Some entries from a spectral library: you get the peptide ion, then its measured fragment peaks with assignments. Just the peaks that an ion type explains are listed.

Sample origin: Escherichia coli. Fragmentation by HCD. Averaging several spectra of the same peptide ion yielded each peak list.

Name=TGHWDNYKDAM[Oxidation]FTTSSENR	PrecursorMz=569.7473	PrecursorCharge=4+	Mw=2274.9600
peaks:
120.081|100 = immonium F
693.316|62 = y6
110.072|54 = immonium H
592.268|45 = y5
505.233|30 = y4
136.076|27 = immonium Y
175.119|22 = y1
289.162|17 = y2
478.236|16 = internal YKDA
296.134|16 = b3
668.276|14 = b11^2+
1002.440|12 = b8
594.755|11 = b10^2+
418.204|9 = y3
597.244|8 = b5
711.284|7 = b6
528.559|7 = b13^3+
Probability correct: 0.99